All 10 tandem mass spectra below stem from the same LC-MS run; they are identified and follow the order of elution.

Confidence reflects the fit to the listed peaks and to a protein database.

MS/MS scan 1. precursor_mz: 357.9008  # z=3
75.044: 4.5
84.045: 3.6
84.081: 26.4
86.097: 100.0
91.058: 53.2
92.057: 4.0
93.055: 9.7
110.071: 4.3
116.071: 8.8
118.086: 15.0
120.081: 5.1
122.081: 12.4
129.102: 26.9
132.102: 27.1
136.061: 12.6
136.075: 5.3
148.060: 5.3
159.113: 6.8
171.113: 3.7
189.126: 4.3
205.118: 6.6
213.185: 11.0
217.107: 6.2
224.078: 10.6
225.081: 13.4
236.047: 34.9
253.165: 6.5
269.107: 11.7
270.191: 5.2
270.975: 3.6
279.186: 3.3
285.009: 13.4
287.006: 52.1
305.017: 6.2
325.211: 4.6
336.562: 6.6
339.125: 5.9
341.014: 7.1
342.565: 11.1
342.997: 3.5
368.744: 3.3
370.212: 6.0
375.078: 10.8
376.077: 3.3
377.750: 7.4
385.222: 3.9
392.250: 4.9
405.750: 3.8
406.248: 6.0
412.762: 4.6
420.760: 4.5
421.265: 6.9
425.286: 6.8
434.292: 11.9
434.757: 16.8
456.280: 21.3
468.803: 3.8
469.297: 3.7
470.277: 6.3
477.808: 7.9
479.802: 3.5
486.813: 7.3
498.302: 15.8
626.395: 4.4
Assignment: IRLDKKLSV, probability 99%
Molecular formula: C48H90N14O13 | Monoisotopic mass: 1070.6812 Da
Matched peaks:
84.081: immonium K-NH3
86.097: immonium L/I
118.086: y1
205.118: y2
253.165: b2-NH3
270.191: b2
279.186: y5-NH3++
368.744: b6-H2O++
377.750: b6++
425.286: b7-H2O++
434.292: b7++
468.803: b8-H2O++
469.297: b8-NH3++
477.808: b8++
479.802: y8++
498.302: b4
626.395: b5

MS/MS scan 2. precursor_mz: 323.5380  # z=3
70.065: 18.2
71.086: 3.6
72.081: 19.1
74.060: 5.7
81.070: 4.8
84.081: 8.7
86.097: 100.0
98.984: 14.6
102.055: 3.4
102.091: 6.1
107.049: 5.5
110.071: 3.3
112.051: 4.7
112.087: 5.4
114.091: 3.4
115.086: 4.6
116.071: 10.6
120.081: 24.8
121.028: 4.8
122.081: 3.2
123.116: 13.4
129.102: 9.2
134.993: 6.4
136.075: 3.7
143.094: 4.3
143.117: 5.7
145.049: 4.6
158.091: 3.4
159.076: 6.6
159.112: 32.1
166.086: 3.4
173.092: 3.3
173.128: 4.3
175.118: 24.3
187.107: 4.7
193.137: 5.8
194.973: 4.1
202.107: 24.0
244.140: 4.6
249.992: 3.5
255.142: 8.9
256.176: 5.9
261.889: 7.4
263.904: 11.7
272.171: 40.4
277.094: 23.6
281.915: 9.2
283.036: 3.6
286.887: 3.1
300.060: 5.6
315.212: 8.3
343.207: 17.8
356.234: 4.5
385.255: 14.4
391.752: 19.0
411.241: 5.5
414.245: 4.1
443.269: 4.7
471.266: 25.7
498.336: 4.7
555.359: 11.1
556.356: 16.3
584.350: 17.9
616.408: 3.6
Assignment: RSVAGLLPR, probability 99%
Molecular formula: C42H77N15O11 | Monoisotopic mass: 967.5927 Da
Matched peaks:
70.065: immonium P
72.081: immonium V
86.097: immonium L/I
112.087: immonium R-NH3
158.091: y1-NH3
159.112: internal SV-CO
175.118: y1
187.107: internal SV
244.140: b2
255.142: y2-NH3
272.171: y2
315.212: a3
343.207: b3
385.255: y3
414.245: b4
443.269: a5
471.266: b5
498.336: y4
555.359: y5
556.356: a6
584.350: b6

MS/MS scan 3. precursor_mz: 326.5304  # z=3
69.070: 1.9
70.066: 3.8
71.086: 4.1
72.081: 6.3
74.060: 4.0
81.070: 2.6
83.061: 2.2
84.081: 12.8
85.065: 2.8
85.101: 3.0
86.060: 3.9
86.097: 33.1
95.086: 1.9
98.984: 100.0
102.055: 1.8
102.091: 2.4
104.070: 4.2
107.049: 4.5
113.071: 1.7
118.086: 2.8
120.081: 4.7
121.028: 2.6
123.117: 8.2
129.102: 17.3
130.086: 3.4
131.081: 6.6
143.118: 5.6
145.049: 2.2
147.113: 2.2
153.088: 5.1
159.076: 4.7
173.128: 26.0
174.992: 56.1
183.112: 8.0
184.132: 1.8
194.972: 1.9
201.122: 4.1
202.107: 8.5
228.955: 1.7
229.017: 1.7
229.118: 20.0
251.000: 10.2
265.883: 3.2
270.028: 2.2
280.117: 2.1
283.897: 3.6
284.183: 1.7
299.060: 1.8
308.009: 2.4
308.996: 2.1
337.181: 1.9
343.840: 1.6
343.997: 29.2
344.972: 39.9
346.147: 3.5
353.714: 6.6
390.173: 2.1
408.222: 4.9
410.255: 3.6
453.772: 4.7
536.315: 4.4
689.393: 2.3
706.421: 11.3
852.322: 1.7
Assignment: ASLGLKFNK, probability 99%
Molecular formula: C45H76N12O12 | Monoisotopic mass: 976.5706 Da
Matched peaks:
74.060: y1++
84.081: immonium K-NH3
86.097: immonium L/I
120.081: immonium F
129.102: y1-H2O
130.086: y1-NH3
131.081: y2++
147.113: y1
159.076: b2
353.714: y6++
408.222: y3
410.255: y7++
453.772: y8++
536.315: y4
689.393: y6-NH3
706.421: y6

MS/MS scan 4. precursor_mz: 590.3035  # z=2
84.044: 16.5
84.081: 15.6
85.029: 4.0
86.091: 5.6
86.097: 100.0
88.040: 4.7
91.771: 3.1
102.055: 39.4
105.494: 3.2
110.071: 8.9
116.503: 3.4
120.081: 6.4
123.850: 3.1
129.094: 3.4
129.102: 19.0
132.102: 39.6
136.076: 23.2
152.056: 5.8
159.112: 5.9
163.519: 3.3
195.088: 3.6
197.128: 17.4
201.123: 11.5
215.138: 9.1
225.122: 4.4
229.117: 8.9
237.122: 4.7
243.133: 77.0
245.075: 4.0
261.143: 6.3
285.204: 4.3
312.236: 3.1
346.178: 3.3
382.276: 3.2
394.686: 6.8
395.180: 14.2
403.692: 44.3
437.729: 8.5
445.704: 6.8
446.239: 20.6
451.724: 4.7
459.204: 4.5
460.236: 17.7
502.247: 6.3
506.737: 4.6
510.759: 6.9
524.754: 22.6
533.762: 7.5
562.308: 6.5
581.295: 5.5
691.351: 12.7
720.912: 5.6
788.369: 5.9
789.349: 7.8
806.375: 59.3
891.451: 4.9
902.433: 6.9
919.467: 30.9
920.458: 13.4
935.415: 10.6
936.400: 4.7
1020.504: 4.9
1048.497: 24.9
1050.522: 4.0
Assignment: KRYNEDLEL, probability 99%
Molecular formula: C51H82N14O18 | Monoisotopic mass: 1178.5932 Da
Matched peaks:
84.044: immonium E-H2O
84.081: immonium K-NH3
86.097: immonium L/I
88.040: immonium D
102.055: immonium E
132.102: y1
136.076: immonium Y
201.123: internal DL-CO
229.117: internal DL
243.133: y2-H2O
245.075: internal ED
261.143: y2
285.204: b2
346.178: b5++
394.686: b6-H2O++
395.180: b6-NH3++
403.692: b6++
451.724: b7-NH3++
460.236: b7++
524.754: b8++
562.308: b4
581.295: prec-H2O++
691.351: b5
788.369: b6-H2O
789.349: b6-NH3
806.375: b6
902.433: b7-NH3
919.467: b7
1020.504: a8
1048.497: b8

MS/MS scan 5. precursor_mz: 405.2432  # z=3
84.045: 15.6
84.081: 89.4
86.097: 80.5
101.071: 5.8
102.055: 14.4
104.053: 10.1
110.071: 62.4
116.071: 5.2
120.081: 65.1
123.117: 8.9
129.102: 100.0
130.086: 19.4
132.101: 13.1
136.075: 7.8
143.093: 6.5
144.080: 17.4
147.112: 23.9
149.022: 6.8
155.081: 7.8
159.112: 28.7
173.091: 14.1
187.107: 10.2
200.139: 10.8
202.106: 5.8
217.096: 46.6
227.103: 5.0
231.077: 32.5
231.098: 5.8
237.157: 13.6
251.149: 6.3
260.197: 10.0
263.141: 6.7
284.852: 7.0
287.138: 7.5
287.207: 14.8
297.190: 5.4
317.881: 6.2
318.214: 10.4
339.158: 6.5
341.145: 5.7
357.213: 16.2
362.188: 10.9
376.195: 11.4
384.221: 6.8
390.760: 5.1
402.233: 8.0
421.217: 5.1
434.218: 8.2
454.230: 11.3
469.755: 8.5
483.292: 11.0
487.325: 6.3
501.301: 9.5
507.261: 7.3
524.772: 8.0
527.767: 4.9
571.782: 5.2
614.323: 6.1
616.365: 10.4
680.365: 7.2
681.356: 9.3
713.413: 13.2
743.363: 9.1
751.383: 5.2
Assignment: SVKSVPENLLK, probability 99%
Molecular formula: C54H96N14O17 | Monoisotopic mass: 1212.7078 Da
Matched peaks:
84.045: immonium E-H2O
84.081: immonium K-NH3
86.097: immonium L/I
102.055: immonium E
129.102: y1-H2O
130.086: y1-NH3
147.112: y1
159.112: a2
187.107: b2
260.197: y2
287.207: a3
297.190: b3-H2O
341.145: internal PEN
357.213: y6++
384.221: b4-H2O
402.233: b4
421.217: b8++
454.230: internal PENL
483.292: b5-H2O
487.325: y4
501.301: b5
616.365: y5
713.413: y6

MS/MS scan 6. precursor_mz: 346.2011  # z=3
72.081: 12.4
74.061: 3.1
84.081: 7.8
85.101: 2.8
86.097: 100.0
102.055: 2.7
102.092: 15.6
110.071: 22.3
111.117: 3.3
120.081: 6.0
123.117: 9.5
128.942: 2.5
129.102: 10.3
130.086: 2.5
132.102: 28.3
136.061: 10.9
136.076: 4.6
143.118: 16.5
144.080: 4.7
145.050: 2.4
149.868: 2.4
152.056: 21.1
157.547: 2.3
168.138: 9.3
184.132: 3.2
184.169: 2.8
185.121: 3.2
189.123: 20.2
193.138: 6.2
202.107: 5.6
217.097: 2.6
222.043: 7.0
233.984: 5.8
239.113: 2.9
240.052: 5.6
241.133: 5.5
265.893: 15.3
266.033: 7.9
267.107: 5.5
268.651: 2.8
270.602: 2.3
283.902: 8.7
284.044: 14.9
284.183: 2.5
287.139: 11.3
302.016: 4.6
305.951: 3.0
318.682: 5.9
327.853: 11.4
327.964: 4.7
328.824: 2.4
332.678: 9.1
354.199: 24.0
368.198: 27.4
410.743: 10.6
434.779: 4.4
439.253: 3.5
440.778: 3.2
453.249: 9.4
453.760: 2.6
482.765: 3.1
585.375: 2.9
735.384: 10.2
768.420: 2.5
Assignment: HELRQAIGL, probability 99%
Molecular formula: C45H77N15O13 | Monoisotopic mass: 1035.5825 Da
Matched peaks:
86.097: immonium L/I
102.055: immonium E
110.071: immonium H
132.102: y1
189.123: y2
239.113: a2
267.107: b2
268.651: b4++
332.678: b5++
368.198: b6++
453.249: b8++
735.384: b6

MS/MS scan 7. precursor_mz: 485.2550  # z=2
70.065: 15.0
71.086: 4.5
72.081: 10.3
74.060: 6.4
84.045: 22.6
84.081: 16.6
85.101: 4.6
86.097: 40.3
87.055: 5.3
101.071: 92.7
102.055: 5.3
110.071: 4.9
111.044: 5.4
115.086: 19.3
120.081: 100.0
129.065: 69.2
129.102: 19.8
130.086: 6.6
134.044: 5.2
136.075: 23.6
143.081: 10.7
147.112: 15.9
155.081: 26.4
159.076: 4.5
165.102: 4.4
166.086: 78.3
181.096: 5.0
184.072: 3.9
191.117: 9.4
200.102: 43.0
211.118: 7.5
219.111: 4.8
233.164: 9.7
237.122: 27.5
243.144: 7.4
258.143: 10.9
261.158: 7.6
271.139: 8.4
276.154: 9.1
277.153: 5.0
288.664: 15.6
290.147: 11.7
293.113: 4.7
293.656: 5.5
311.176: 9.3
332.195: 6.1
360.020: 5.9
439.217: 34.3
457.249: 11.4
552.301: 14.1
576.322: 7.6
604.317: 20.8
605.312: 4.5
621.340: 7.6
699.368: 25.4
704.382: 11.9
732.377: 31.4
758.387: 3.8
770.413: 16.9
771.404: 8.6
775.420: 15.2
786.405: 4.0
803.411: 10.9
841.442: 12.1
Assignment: GAAAFIYEK, probability 99%
Molecular formula: C46H68N10O13 | Monoisotopic mass: 968.4967 Da
Matched peaks:
84.045: immonium E-H2O
84.081: immonium K-NH3
86.097: immonium L/I
101.071: a2
102.055: immonium E
115.086: internal AA-CO
120.081: immonium F
129.065: b2
129.102: y1-H2O
130.086: y1-NH3
136.075: immonium Y
143.081: internal AA
147.112: y1
191.117: internal AF-CO
200.102: b3
219.111: internal AF
233.164: internal FI-CO
243.144: a4
258.143: y2-H2O
261.158: internal FI
271.139: b4
276.154: y2
277.153: internal IY
290.147: internal AAF
293.113: internal YE
332.195: internal AFI
439.217: y3
552.301: y4
699.368: y5
841.442: y7

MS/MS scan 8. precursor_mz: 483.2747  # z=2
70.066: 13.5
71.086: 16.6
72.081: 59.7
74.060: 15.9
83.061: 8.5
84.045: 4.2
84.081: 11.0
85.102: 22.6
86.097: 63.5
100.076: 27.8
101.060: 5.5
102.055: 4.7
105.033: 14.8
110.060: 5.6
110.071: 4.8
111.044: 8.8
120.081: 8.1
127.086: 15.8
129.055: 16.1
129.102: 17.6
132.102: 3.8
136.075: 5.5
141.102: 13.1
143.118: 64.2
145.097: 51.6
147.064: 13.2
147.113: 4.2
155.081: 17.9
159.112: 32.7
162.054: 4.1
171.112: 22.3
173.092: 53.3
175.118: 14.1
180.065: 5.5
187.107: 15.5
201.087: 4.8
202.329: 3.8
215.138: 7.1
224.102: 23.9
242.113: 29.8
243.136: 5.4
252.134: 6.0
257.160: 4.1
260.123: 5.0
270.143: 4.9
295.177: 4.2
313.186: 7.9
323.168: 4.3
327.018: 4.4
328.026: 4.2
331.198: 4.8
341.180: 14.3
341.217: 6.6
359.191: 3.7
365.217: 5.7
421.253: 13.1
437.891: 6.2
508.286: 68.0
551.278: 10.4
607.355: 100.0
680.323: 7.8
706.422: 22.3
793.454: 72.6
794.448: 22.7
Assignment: ATSVVSFVR, probability 99%
Molecular formula: C43H72N12O13 | Monoisotopic mass: 964.5342 Da
Matched peaks:
72.081: immonium V
74.060: immonium T
120.081: immonium F
145.097: a2
155.081: b2-H2O
159.112: internal SV-CO
173.092: b2
175.118: y1
187.107: internal SV
242.113: b3-H2O
257.160: y2-NH3
260.123: b3
295.177: y5-H2O++
331.198: a4
341.180: b4-H2O
359.191: b4
421.253: y3
508.286: y4
607.355: y5
706.422: y6
793.454: y7

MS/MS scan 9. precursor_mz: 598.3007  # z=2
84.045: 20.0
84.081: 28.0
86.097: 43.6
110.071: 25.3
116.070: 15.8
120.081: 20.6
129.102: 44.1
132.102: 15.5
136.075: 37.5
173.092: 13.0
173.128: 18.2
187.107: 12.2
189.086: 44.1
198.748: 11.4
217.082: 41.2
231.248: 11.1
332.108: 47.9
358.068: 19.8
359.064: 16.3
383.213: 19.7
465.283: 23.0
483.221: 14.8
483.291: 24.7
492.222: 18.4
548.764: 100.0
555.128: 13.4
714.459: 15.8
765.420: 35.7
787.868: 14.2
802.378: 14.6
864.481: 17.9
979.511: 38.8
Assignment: SEDVSQRVYL, probability 99%
Molecular formula: C51H82N14O19 | Monoisotopic mass: 1194.5881 Da
Matched peaks:
84.045: immonium E-H2O
86.097: immonium L/I
132.102: y1
136.075: immonium Y
187.107: internal VS
189.086: a2
217.082: b2
332.108: b3
383.213: y6++
765.420: y6
802.378: b7
864.481: y7
979.511: y8

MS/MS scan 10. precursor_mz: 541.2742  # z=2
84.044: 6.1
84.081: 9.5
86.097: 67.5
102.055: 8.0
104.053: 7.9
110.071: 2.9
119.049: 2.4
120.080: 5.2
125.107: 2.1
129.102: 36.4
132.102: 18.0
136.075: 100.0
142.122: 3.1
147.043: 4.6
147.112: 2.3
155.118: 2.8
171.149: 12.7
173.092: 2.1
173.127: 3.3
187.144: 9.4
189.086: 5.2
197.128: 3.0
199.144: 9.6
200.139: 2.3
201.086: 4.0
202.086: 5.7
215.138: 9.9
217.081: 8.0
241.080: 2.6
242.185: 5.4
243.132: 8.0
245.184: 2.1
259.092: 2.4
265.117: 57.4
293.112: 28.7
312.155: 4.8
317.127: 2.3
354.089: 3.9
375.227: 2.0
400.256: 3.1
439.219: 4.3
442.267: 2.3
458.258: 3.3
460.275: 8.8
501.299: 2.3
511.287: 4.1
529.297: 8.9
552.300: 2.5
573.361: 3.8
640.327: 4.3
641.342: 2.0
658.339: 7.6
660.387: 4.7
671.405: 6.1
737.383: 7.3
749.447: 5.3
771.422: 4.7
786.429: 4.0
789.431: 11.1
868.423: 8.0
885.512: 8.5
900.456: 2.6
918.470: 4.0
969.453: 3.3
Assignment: YEESLKAEL, probability 99%
Molecular formula: C48H76N10O18 | Monoisotopic mass: 1080.5339 Da
Matched peaks:
84.044: immonium E-H2O
84.081: immonium K-NH3
86.097: immonium L/I
102.055: immonium E
132.102: y1
136.075: immonium Y
173.092: internal AE-CO
189.086: internal ES-CO
200.139: internal KA
201.086: internal AE
217.081: internal ES
241.080: internal EE-H2O
242.185: internal LK
243.132: y2-H2O
259.092: internal EE
265.117: a2
293.112: b2
400.256: internal SLKA
442.267: y4-H2O
458.258: internal ESLK
460.275: y4
573.361: y5
660.387: y6
771.422: y7-H2O
789.431: y7
900.456: y8-H2O
918.470: y8

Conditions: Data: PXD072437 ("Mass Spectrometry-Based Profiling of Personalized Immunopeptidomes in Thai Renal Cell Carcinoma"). Derived from Homo sapiens. Experimental condition: material: kidney tumour tissue; clinical group: renal cell carcinoma; extract: HLA class I immunopeptides (W6/32 immunoprecipitation); fraction: 2. No protease was added before measurement. Instrument used: Q Exactive HF.